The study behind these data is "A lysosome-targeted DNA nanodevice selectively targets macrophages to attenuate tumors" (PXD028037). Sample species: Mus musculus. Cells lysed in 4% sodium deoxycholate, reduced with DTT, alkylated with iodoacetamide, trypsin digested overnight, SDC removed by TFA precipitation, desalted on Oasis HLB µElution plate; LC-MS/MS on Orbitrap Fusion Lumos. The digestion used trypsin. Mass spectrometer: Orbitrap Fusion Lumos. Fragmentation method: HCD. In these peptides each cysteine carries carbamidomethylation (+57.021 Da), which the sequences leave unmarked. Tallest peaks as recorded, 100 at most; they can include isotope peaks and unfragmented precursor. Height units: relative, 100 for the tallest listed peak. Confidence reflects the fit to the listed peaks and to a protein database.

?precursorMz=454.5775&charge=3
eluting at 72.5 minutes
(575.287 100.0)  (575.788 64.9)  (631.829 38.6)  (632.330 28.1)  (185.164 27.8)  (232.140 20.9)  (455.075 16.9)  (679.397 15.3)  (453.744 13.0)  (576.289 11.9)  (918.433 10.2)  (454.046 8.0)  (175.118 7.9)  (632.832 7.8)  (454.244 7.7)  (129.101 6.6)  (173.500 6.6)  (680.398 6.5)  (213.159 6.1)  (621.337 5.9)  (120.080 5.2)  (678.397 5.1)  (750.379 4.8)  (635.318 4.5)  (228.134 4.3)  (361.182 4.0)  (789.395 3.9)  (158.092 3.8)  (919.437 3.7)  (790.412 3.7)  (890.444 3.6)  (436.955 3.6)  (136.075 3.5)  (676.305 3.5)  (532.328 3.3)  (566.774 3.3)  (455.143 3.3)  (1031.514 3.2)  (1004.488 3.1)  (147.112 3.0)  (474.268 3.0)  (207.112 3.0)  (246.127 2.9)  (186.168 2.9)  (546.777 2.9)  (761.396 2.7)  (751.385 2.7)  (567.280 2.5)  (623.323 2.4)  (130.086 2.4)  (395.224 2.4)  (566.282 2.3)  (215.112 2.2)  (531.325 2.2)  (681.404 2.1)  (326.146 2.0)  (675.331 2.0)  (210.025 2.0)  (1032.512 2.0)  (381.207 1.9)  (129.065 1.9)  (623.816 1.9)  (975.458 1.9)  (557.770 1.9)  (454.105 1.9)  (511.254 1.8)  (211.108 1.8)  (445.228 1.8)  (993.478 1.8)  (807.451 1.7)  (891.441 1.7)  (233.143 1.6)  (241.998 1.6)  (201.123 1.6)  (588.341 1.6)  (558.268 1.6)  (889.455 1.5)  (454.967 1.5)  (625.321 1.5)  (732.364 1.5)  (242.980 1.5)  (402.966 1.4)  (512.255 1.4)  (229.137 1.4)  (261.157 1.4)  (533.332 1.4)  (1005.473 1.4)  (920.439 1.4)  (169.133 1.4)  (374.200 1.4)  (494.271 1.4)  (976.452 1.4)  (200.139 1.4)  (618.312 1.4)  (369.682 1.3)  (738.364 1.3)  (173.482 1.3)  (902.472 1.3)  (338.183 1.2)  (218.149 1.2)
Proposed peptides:
1. VLGADREFIEGR (99%)
Matched intensity: 63%
Backbone bonds with an ion: 10 of 11
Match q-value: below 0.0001
From protein: Sorting nexin-8 (Snx8, Q8CFD4)
Position in protein: 132-143
Order not fixed by the main ion series: D5-R6
Fragment assignments:
120.080,Imm-F
129.065,GA internal
158.092,y1-NH3
175.118,y1
185.164,a2
186.168,a2 iso1
213.159,b2
215.112,y2-NH3
232.140,y2
233.143,y2 iso1
361.182,y3
445.228,y7-NH3++
474.268,y4
511.254,y8++
546.777,y9++
566.282,y10-H2O++
566.774,y10-NH3++
567.280,y10-NH3++ iso1
575.287,y10++
575.788,y10++ iso1
576.289,y10++ iso2
621.337,y5
623.323,y11-NH3++
631.829,y11++
632.330,y11++ iso1
632.832,y11++ iso2
732.364,y6-H2O
750.379,y6
751.385,y6 iso1
889.455,y7-NH3
1004.488,y8-NH3